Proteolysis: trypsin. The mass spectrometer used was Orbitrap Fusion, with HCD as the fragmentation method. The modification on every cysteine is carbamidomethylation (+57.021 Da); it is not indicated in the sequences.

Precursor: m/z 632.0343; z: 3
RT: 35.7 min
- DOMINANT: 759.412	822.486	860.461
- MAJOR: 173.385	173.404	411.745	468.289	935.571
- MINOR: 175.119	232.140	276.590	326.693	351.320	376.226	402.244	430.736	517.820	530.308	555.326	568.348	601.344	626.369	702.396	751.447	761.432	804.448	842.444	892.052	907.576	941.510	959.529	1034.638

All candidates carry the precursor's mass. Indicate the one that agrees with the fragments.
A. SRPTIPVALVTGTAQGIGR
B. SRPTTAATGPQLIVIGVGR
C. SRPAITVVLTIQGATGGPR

A fits best.

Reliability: 0.99
Labelled peaks: y(1) at 175.119, y(2) at 232.140, b(6) 2+ at 326.693, b(7) 2+ at 376.226, y(4) at 402.244, b(8) 2+ at 411.745, y(9) 2+ at 430.736, b(9) 2+ at 468.289, b(10) 2+ at 517.820, y(5) at 530.308, b(5) at 555.326, b(11) 2+ at 568.348, y(6) at 601.344, y(7) at 702.396, b(7) at 751.447, y(8) at 759.412, b(8) at 822.486, y(9)-H2O at 842.444, y(9) at 860.461, a(9) at 907.576, b(9) at 935.571, y(10)-H2O at 941.510, y(10) at 959.529, b(10) at 1034.638